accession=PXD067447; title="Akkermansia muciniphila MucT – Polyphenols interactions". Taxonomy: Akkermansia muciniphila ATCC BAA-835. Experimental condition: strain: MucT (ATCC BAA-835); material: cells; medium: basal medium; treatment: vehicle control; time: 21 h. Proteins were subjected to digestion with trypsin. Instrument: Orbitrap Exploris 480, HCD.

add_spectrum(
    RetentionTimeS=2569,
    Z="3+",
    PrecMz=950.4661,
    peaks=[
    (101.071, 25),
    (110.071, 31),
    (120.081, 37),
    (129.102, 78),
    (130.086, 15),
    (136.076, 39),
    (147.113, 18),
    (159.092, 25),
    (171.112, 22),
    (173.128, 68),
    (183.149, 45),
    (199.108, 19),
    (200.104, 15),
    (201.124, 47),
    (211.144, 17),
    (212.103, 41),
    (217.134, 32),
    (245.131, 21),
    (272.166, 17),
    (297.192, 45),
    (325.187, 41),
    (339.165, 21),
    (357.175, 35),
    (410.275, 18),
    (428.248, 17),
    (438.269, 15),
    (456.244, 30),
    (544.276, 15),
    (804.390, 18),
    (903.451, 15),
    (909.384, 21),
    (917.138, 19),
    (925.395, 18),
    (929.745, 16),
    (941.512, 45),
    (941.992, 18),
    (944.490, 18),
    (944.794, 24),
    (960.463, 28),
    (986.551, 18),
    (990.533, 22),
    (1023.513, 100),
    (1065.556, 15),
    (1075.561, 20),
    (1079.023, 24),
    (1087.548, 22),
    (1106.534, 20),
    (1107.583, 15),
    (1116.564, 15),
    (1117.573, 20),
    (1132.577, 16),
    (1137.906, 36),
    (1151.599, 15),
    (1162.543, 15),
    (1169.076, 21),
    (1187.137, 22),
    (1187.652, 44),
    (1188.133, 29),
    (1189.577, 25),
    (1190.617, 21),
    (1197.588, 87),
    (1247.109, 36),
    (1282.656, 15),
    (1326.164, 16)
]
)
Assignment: TPSAVGYQPNLAEEMADLQERITSTK
Reliability: 90%
Modified residues: none
Mass error: -5.2 ppm
From protein: ATP synthase subunit beta (atpD, B2UNX4)
Protein positions: 277-302
Precursor neutral mass: 2848.376 Da
Order not fixed by the main ion series: T1-P2, P9-A16, D17-T25
What each peak is:
- 147.11: y1+
- 1190.62: y10+
- 1023.51: y18++
- 1087.55: y19++
- 1169.08: y20++
- 1197.59: y21++
- 1247.11: y22++
- 1282.66: y23++
- 1326.16: y24++
- 199.11: b2+
- 357.18: b4+
- 456.24: b5+
- 804.39: b8+
- 129.10: y1-H2O+
- 130.09: y1-NH3+
- 159.09: y3-H2O++
- 1079.02: y19-NH3++
- 339.17: b4-H2O+
- 171.11: a2+
- 428.25: a5+
- 944.79: precursor-NH3+++
- 325.19: int PNL
- 101.07: immonium Q
- 136.08: immonium Y